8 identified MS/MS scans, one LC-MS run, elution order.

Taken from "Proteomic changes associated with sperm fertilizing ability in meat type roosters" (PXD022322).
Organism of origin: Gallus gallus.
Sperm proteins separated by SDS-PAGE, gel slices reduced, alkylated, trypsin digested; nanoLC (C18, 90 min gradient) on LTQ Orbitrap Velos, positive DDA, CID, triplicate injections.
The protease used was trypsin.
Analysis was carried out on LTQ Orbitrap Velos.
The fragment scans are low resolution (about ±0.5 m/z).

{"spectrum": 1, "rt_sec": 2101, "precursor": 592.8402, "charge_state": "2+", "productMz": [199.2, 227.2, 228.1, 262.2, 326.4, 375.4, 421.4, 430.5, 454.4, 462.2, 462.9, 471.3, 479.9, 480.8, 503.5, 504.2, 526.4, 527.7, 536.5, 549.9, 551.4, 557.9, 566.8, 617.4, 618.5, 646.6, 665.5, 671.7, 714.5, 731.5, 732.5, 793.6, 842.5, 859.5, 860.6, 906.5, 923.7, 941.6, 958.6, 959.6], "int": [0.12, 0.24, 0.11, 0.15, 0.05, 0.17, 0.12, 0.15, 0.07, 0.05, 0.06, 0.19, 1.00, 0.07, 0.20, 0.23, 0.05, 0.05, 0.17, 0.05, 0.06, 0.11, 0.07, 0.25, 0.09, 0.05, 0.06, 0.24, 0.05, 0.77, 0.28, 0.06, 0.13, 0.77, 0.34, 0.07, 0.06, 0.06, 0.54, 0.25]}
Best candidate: LLVQNNQLSR
Probability: 99%
Calculated monoisotopic mass: 1183.6673 Da; Intensity explained: 82%; Bonds covered: 8 of 9; Organism: Gallus gallus; Measured neutral mass: 1183.666 Da; Order not shown by the fragments: S9-R10
Annotated peaks:
  262.2 y_2 +SR
  375.4 y_3 +L
  503.5 y_4 +Q
  617.4 y_5 +N
  731.5 y_6 +N
  859.5 y_7 +Q
  430.5 y_7^2+
  958.6 y_8 +V
  479.9 y_8^2+
  536.5 y_9^2+ +L
  227.2 b_2 +LL
  326.4 b_3 +V
  454.4 b_4 +Q
  923.7 b_8
  714.5 y_6-NH3
  842.5 y_7-NH3
  421.4 y_7-H2O^2+
  941.6 y_8-NH3
  551.4 b_5-NH3
  665.5 b_6-NH3
  793.6 b_7-NH3
  906.5 b_8-NH3
  199.2 a_2
  618.5 y_5 isotope
  732.5 y_6 isotope
  860.6 y_7 isotope
  959.6 y_8 isotope

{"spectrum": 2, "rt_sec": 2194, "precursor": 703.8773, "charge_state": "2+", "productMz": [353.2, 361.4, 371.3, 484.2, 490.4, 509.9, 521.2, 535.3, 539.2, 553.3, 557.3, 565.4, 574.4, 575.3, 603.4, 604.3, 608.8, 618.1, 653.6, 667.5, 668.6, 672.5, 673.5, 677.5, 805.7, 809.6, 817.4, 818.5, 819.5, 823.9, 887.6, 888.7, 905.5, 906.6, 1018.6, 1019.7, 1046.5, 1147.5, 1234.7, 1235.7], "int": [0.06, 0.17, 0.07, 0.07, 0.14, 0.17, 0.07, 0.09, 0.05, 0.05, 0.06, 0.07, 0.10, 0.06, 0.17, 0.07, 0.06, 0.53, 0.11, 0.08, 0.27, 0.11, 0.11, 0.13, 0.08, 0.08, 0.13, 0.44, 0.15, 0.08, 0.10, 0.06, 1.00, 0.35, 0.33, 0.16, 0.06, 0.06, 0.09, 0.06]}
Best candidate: TASELSKSLESVR
Probability: 99%
Calculated monoisotopic mass: 1405.7413 Da; Intensity explained: 75%; Bonds covered: 9 of 12; Organism: Gallus gallus; Measured neutral mass: 1405.740 Da; Order not shown by the fragments: K7-S8, S11-R13
Annotated peaks:
  361.4 y_3 +SVR
  490.4 y_4 +E
  603.4 y_5 +L
  818.5 y_7 +KS
  905.5 y_8 +S
  1018.6 y_9 +L
  509.9 y_9^2+
  574.4 y_10^2+ +E
  1234.7 y_11 +S
  618.1 y_11^2+
  653.6 y_12^2+ +A
  1046.5 b_10
  672.5 y_6-H2O
  887.6 y_8-H2O
  565.4 y_10-H2O^2+
  371.3 b_4-H2O
  484.2 b_5-H2O
  604.3 y_5 isotope
  819.5 y_7 isotope
  888.7 y_8-H2O isotope
  906.6 y_8 isotope
  1019.7 y_9 isotope
  1235.7 y_11 isotope

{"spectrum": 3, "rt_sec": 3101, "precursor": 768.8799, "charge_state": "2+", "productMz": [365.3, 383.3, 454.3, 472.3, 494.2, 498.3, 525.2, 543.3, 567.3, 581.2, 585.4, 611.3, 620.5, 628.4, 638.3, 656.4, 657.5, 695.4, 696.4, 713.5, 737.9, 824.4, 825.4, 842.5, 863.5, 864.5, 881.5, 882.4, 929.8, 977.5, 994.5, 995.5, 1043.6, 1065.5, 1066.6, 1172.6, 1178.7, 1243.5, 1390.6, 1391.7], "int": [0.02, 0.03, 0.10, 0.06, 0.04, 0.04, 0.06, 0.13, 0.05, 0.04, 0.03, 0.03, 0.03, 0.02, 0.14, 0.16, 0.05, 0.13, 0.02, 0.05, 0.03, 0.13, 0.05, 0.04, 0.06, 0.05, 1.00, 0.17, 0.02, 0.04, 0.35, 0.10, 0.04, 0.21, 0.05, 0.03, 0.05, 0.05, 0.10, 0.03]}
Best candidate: ASAELALGENSEAFK
Probability: 99%
Calculated monoisotopic mass: 1535.7468 Da; Intensity explained: 91%; Bonds covered: 11 of 14; Organism: Gallus gallus; Measured neutral mass: 1535.745 Da; Order not shown by the fragments: A1-E4
Annotated peaks:
  365.3 y_3 +AFK
  494.2 y_4 +E
  581.2 y_5 +S
  695.4 y_6 +N
  824.4 y_7 +E
  881.5 y_8 +G
  994.5 y_9 +L
  1065.5 y_10 +A
  1178.7 y_11 +L
  472.3 b_5
  543.3 b_6 +A
  656.4 b_7 +L
  713.5 b_8 +G
  842.5 b_9 +E
  1043.6 b_11 +NS
  1172.6 b_12 +E
  1243.5 b_13 +A
  1390.6 b_14 +F
  863.5 y_8-H2O
  977.5 y_9-NH3
  454.3 b_5-H2O
  525.2 b_6-H2O
  638.3 b_7-H2O
  628.4 a_7
  657.5 b_7 isotope
  825.4 y_7 isotope
  882.4 y_8 isotope
  995.5 y_9 isotope
  1066.6 y_10 isotope
  1391.7 b_14 isotope

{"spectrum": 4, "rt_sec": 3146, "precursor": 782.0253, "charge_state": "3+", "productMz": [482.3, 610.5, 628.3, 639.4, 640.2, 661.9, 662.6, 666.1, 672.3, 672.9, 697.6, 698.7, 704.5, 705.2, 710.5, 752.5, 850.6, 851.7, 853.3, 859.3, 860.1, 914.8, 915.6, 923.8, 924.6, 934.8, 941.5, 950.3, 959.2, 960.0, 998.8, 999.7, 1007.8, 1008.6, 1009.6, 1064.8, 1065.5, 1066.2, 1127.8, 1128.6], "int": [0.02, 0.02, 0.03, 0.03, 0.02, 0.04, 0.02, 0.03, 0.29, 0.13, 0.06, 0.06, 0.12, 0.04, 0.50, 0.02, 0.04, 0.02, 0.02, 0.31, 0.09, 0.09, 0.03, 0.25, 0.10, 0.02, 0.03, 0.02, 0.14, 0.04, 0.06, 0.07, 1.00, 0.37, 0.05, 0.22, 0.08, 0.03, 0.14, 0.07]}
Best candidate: TDNPAEC(+57.02)YANAQEQLNQHIK
Probability: 99%
Calculated monoisotopic mass: 2343.0550 Da; Intensity explained: 63%; Bonds covered: 9 of 19; Organism: Gallus gallus; Measured neutral mass: 2343.054 Da; Order not shown by the fragments: T1-D2, C7-Y8, N10-Q14, N16-K20
Annotated peaks:
  639.4 y_5
  752.5 y_6 +L
  661.9 y_11^2+
  697.6 y_12^2+ +A
  859.3 y_14^2+ +C(+57.02)Y
  923.8 y_15^2+ +E
  959.2 y_16^2+ +A
  1007.8 y_17^2+ +P
  672.3 y_17^3+
  1064.8 y_18^2+ +N
  710.5 y_18^3+
  628.3 b_6
  914.8 y_15-H2O^2+ or y_15-NH3^2+

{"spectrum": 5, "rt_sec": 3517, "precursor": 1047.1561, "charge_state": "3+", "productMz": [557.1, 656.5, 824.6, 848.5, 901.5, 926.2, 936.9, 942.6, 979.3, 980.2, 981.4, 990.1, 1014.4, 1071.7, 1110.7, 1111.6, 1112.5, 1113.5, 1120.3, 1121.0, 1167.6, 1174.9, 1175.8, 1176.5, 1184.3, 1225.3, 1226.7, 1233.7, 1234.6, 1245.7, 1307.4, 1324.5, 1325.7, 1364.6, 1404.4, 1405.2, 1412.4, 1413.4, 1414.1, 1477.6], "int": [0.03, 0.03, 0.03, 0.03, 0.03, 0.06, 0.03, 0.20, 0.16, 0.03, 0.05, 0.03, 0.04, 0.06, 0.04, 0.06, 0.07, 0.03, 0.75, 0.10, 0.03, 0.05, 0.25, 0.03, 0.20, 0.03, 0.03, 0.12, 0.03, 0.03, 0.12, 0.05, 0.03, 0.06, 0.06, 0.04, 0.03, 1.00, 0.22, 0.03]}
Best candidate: VSQPDFVQPYQRPASDVIC(+57.02)QEYQDNR
Probability: 99%
Calculated monoisotopic mass: 3138.4465 Da; Intensity explained: 73%; Bonds covered: 10 of 25; Organism: Gallus gallus; Measured neutral mass: 3138.446 Da; Order not shown by the fragments: V1-Q3, D5-F6, Q11-D16, C19-R26
Annotated peaks:
  1112.5 y_8
  1225.3 y_9 +I
  1324.5 y_10 +V
  990.1 y_16^2+
  1071.7 y_17^2+ +Y
  1120.3 y_18^2+ +P
  1184.3 y_19^2+ +Q
  1233.7 y_20^2+ +V
  1364.6 y_22^2+ +DF
  1413.4 y_23^2+ +P
  942.6 y_23^3+
  901.5 b_8
  1175.8 y_19-NH3^2+
  979.3 y_24-H2O^3+
  1307.4 y_21^2+ or y_10-NH3
  1113.5 y_8 isotope

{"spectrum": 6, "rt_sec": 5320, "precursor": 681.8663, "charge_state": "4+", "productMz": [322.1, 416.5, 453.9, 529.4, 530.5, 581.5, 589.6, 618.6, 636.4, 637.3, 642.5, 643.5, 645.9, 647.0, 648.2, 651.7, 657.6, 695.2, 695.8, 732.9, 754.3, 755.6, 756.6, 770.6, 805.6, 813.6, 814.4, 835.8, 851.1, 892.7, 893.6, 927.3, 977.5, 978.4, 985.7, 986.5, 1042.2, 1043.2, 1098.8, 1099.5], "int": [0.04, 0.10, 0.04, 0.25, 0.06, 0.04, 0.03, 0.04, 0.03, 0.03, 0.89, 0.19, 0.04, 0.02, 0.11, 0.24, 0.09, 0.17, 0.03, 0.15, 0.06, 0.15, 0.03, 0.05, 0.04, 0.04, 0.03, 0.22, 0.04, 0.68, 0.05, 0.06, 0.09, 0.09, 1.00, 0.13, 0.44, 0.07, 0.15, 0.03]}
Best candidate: AFRPGIYTSTQHFYNWILLQLR
Probability: 99%
Calculated monoisotopic mass: 2723.4336 Da; Intensity explained: 76%; Bonds covered: 7 of 21; Measured neutral mass: 2723.436 Da; Order not shown by the fragments: A1-Y7, S9-Y14, Q20-R22
Annotated peaks:
  416.5 y_3 +QLR
  642.5 y_5 +LL
  755.6 y_6 +I
  805.6 b_7
  453.9 b_8^2+ +T
  835.8 b_14^2+
  892.7 b_15^2+ +N
  985.7 b_16^2+ +W
  657.6 b_16^3+
  529.4 y_4 or b_5
  695.2 y_16^3+ or b_17^3+
  732.9 y_17^3+ or b_18^3+
  1042.2 y_16^2+ or b_17^2+
  1098.8 y_17^2+ or b_18^2+
  643.5 y_5 isotope
  756.6 y_6 isotope

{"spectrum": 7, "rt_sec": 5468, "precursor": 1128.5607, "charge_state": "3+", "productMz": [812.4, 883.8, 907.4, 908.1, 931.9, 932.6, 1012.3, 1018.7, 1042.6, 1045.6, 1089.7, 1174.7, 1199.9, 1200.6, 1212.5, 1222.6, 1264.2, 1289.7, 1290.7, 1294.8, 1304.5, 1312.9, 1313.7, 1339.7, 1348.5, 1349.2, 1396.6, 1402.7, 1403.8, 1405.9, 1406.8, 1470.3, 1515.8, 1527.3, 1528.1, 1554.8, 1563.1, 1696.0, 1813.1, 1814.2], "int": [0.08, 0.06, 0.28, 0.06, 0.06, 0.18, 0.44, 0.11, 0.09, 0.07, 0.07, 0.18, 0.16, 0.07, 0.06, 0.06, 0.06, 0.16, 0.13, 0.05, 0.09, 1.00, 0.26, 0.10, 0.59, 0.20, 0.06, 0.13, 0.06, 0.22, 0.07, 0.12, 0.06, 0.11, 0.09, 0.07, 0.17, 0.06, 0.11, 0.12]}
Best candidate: C(+57.02)VANEDAPEC(+57.02)SKPLPSIILDEIC(+57.02)QVEKLR
Probability: 99%
Calculated monoisotopic mass: 3382.6571 Da; Intensity explained: 74%; Bonds covered: 16 of 28; Organism: Gallus gallus; Measured neutral mass: 3382.660 Da; Order not shown by the fragments: C1-V2, C10-K12, P13-L14, P15-I17, C23-R29
Annotated peaks:
  932.6 y_7
  1045.6 y_8 +I
  1174.7 y_9 +E
  1289.7 y_10 +D
  1402.7 y_11 +L
  1515.8 y_12 +I
  1813.1 y_15 +PSI
  907.4 y_15^2+
  1012.3 y_17^2+ +PL
  1199.9 y_20^2+ +C(+57.02)SK
  1264.2 y_21^2+ +E
  1312.9 y_22^2+ +P
  1348.5 y_23^2+ +A
  1405.9 y_24^2+ +D
  1470.3 y_25^2+ +E
  1527.3 y_26^2+ +N
  1018.7 y_26^3+
  1563.1 y_27^2+ +A
  1042.6 y_27^3+
  1290.7 y_10 isotope
  1403.8 y_11 isotope
  1814.2 y_15 isotope

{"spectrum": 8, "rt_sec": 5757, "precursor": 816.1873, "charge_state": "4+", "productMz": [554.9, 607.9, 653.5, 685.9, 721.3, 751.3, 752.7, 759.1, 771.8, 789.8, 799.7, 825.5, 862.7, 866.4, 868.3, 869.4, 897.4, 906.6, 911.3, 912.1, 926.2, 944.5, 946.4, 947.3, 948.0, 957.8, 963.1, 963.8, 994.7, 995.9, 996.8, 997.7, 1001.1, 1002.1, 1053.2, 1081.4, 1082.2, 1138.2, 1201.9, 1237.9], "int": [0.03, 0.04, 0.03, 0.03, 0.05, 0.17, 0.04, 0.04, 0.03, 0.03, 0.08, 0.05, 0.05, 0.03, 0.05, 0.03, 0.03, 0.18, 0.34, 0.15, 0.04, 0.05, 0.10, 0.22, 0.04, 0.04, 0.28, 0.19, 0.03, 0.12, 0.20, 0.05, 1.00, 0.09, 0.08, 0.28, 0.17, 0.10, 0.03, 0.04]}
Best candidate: YVIGLNEAQLGIVAPFWFKDTFVNAVGHR
Probability: 90%
Calculated monoisotopic mass: 3260.7135 Da; Intensity explained: 25%; Bonds covered: 7 of 28; Organism: Gallus gallus; Measured neutral mass: 3260.720 Da; Order not shown by the fragments: Y1-I3, G4-A8, Q9-L10, G11-I12, P15-V23, N24-R29
Annotated peaks:
  653.5 y_6
  911.3 y_15^2+
  946.4 y_16^2+ +A
  995.9 y_17^2+ +V
  1081.4 y_19^2+ +GI
  1201.9 y_21^2+ +QL
  963.1 y_26^3+